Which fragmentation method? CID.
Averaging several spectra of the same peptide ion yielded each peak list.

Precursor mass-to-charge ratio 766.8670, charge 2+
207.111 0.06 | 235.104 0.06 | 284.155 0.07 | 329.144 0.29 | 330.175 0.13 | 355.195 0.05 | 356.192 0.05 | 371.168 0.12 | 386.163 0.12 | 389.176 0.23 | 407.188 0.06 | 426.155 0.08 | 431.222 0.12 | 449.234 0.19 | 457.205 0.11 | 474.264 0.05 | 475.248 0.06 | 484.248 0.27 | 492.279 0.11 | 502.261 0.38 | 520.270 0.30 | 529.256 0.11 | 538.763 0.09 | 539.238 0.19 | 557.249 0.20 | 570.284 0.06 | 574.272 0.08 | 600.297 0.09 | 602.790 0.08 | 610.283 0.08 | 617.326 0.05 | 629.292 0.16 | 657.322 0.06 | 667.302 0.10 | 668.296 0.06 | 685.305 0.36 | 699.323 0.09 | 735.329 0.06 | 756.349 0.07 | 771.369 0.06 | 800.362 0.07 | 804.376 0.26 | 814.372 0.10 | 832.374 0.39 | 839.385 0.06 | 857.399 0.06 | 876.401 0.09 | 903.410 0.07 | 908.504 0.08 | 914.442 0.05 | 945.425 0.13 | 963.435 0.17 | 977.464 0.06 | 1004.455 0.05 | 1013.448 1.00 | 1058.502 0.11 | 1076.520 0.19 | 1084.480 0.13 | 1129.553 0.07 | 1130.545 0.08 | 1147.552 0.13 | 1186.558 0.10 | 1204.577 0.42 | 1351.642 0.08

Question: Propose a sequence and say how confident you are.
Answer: FSITAPN[+0.9840]GSSIAGFY
Confidence: almost certain
Lower-ranked matches: nothing close

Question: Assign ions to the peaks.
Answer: 1013.448 -> y10+, 1204.577 -> b13+, 502.261 -> b5-H2O+, 520.270 -> b5+, 329.144 -> y2+, 557.249 -> internal-PN[+0.9840]GSSI, 1076.520 -> b11+, 449.234 -> b4+, 963.435 -> b10+, 945.425 -> b10-H2O+, 1084.480 -> y11+, 1147.552 -> b12+, 330.175 -> b3-H2O+, 431.222 -> b4-H2O+, 386.163 -> y3+, 492.279 -> a5+, 457.205 -> y4+, 1058.502 -> b11-H2O+, 1186.558 -> b13-H2O+, 876.401 -> b9+, 1130.545 -> b12-NH3+, 1351.642 -> b14+, 1129.553 -> b12-H2O+, 771.369 -> b8-H2O+, 570.284 -> y5+, 657.322 -> y6+, 235.104 -> b2+, 207.111 -> a2+, 617.326 -> b6+

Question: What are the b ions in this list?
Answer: b2, b4, b5, b6, b9, b10, b11, b12, b13 and b14.

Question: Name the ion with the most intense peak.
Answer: That peak, m/z 1013.448, is y10+: the last 10 residues (PNGSSIAGFY), charge 1+.

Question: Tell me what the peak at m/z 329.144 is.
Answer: Ion: y2+. m/z: 329.144. Corresponds to the last 2 residues (FY), charge 1+.

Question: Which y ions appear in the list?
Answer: y2, y3, y4, y5, y6, y10 and y11.